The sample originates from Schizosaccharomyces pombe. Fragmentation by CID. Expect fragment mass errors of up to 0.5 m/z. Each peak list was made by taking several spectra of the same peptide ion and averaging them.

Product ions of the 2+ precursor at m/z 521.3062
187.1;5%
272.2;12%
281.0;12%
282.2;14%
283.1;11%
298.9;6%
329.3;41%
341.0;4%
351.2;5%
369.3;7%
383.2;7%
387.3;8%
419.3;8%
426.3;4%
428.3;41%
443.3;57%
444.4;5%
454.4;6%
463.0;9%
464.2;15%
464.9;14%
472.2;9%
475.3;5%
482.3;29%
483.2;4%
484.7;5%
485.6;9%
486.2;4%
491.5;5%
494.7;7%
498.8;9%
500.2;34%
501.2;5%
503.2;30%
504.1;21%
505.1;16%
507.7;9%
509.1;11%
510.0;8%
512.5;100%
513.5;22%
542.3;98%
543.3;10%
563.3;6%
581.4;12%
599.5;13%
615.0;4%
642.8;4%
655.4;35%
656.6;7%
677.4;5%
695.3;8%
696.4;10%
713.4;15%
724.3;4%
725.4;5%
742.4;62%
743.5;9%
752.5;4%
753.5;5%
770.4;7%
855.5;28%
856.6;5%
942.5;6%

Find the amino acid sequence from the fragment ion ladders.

A neutral mass of 1040.598 Da follows from the precursor at m/z 521.3062 with charge 2+.

For the y series, read from the C-terminus and start from water plus a proton (19.018):
y(n) 329.3: +310.3 = a gap that could be F + Y, or M(+15.99) + Y
y(n) 443.3: +114.0 = N
y(n) 542.3: +99.0 = V
y(n) 655.4: +113.1 = L/I
y(n) 742.4: +87.0 = S
y(n) 855.5: +113.1 = L/I
y(n) 942.5: +87.0 = S
What is left from the last y ion to MH+: 99.1 = V

The b ions, taken from the N-terminus, build up from a proton (1.007):
b(n) 187.1: +186.1 = a gap that could be W, or A + D, or E + G, or S + V
b(n) 387.3: +200.2 = a gap that could be A + E, or C + P, or L/I + S, or T + V
b(n) 500.2: +112.9 = L/I
b(n) 599.5: +99.3 = V
b(n) 713.4: +113.9 = N
b(n) 770.4: +57.0 = G
Last b ion to MH+ minus water: 253.2 = a gap that could be P + R

Putting the steps together: VSLSLVNG[253.2 Da]. This is not a full sequence. Any L could be I.

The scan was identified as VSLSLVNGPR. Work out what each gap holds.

253.2 = PR (calculated 253.154)
Whole peptide: calculated 1040.598 Da, measured 1040.598.

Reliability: confident, 99%
Assignments: 187.1 is b2, 272.2 is y2 or a3, 282.2 is b3-H2O, 329.3 is y3, 369.3 is b4-H2O, 387.3 is b4, 419.3 is y8-H2O++, 426.3 is y4-NH3, 428.3 is y8++, 443.3 is y4, 444.4 is y4 iso1, 482.3 is b5-H2O, 483.2 is b5-H2O iso1, 500.2 is b5, 501.2 is b5 iso1, 512.5 is precursor-H2O++, 542.3 is y5, 543.3 is y5 iso1, 581.4 is b6-H2O, 599.5 is b6, 655.4 is y6, 656.6 is y6 iso1, 696.4 is b7-NH3, 713.4 is b7, 725.4 is y7-NH3, 742.4 is y7, 743.5 is y7 iso1, 752.5 is b8-H2O, 753.5 is b8-NH3, 770.4 is b8, 855.5 is y8, 856.6 is y8 iso1, 942.5 is y9